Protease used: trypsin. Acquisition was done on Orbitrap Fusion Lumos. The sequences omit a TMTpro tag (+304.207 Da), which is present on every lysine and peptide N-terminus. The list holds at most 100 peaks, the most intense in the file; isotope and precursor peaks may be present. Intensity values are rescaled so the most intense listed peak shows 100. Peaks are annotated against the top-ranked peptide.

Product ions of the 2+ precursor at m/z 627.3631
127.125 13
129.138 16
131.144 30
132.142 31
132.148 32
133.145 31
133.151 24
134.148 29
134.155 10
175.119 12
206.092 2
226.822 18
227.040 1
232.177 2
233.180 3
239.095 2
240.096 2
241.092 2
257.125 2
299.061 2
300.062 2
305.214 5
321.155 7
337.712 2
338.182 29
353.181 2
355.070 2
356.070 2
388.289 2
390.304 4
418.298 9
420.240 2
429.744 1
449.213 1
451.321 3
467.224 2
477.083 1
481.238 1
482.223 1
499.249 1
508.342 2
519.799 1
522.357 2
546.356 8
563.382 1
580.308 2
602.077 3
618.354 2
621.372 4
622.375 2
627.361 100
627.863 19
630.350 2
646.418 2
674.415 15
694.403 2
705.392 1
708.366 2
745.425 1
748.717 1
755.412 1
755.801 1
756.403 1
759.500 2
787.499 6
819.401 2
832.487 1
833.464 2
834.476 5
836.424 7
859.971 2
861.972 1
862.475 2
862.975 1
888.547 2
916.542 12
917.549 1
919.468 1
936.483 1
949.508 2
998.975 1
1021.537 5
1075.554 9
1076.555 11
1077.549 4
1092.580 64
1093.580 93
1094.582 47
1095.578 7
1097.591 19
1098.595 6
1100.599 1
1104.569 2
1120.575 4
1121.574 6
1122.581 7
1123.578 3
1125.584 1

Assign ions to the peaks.
127.125 [reporter]; 129.138 [reporter]; 131.144 [reporter]; 132.142 [reporter]; 132.148 [reporter]; 133.145 [reporter]; 133.151 [reporter]; 134.148 [reporter]; 134.155 [reporter]; 175.119 [y1]; 305.214 [cleaved tag]; 321.155 [y2-NH3]; 338.182 [y2]; 390.304 [a1]; 418.298 [b1]; 449.213 [y3-H2O]; 467.224 [y3]; 499.249 [int. QQLE]; 546.356 [b2]; 580.308 [y4]; 618.354 [parent-H2O++]; 627.361 [parent++]; 627.863 [parent++ M+1]; 646.418 [a3]; 674.415 [b3]; 708.366 [y5]; 759.500 [a4]; 787.499 [b4]; 819.401 [y6-NH3]; 836.424 [y6]; 888.547 [a5]; 916.542 [b5]; 917.549 [b5 M+1]

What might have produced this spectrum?
IQQLEYR (confident)

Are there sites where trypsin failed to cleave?
Missed sites: 0.